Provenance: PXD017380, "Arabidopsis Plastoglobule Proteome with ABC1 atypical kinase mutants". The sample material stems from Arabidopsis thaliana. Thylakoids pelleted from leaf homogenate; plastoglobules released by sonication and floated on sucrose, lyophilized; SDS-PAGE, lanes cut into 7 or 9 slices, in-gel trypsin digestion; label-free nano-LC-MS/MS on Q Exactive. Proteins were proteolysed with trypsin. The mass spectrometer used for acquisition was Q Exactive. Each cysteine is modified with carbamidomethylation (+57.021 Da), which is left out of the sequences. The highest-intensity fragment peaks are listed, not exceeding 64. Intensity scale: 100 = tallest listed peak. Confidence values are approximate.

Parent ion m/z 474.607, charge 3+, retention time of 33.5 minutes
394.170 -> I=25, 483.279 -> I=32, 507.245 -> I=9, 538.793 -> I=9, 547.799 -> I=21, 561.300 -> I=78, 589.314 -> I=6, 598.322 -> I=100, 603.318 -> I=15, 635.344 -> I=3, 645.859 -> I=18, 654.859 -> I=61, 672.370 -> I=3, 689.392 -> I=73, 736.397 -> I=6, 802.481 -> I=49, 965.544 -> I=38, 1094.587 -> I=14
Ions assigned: y5 561.300; y6 +K 689.392; y7 +L 802.481; y8 +Y 965.544; y8²⁺ 483.279; y9 +E 1094.587; y9²⁺ 547.799; y10²⁺ +T 598.322; y11²⁺ +L 654.859; y6-NH3 672.370; y9-H2O²⁺ 538.793; y10-H2O²⁺ 589.314; y11-H2O²⁺ 645.859; LTEY internal 507.245
Match: ILTEYLKGIESR
P(correct): 99%
PTMs: none; Elemental formula: C64H108N16O20; Matched intensity: 91%; Cleavages seen: 7 of 11; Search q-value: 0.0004; Observed mass: 1420.799 Da; Residues the ladder does not order: G8-R12